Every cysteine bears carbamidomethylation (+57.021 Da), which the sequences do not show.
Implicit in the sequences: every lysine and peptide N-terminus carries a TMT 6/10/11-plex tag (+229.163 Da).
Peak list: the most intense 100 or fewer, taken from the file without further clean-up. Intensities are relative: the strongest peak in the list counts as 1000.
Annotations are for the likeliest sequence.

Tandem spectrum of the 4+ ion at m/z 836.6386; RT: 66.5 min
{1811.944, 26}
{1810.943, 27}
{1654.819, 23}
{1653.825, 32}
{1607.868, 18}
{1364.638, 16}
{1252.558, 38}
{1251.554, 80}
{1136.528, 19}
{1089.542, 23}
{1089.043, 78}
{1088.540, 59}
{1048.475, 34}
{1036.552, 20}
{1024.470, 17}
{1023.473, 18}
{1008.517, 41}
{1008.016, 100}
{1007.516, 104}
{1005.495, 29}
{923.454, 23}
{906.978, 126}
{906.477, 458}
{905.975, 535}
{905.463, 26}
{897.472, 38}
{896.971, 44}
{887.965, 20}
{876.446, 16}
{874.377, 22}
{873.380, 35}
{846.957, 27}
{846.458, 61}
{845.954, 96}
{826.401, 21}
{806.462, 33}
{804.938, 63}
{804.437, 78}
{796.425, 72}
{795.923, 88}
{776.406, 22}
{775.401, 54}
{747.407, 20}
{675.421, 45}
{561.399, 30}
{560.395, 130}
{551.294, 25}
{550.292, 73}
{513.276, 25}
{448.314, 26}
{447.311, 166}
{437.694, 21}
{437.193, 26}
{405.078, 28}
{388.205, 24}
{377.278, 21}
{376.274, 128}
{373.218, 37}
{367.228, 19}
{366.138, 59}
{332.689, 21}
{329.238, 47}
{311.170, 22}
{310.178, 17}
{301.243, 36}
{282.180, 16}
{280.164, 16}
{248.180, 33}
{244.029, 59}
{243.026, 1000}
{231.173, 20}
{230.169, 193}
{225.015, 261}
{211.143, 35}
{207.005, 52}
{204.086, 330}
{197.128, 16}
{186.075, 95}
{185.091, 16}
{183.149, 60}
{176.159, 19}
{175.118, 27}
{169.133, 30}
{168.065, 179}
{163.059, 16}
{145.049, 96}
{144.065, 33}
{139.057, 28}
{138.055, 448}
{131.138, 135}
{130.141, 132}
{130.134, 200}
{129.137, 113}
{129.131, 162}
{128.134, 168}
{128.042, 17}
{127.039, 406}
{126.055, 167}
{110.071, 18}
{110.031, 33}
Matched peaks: y1 +K (376.27), y2 +A (447.31), y3 +I (560.40), y4 +D (675.42), y5 +M (806.46), y7 +TE (1036.55), b1 +V (329.24), b7 (1048.48), a1 (301.24), oxonium HexNAc fragment (138.06), oxonium HexNAc fragment (144.07), oxonium HexNAc-2H2O (168.07), oxonium HexNAc-H2O (186.08), oxonium HexNAc (204.09), oxonium HexHexNAc (366.14), Y0++ (804.44), Y1++ (905.98), Y2++ (1007.52), Y3++ (1088.54), Y0 (1607.87), Y1 (1810.94), whole tag (230.17), reporter (128.13), reporter (129.13), reporter (129.14), reporter (130.13), reporter (130.14), reporter (131.14), oxonium HexNAc fragment isotope (139.06), whole tag isotope (231.17), y1 isotope (377.28), y2 isotope (448.31), y3 isotope (561.40), Y0++ isotope (804.94), Y1++ isotope (906.48), Y1++ 2nd isotope (906.98), Y2++ isotope (1008.02), Y2++ 2nd isotope (1008.52), Y3++ isotope (1089.04), Y3++ 2nd isotope (1089.54), Y1 isotope (1811.94)
Peptide candidates:
1. VNETEMDIAK carrying about 1736 Da of N-glycan of unsettled composition (prob. 0.90)
Neutral mass: 3342.525 Da

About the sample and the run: Derived from Homo sapiens. Proteins were cut into peptides with trypsin. Instrument | Q Exactive.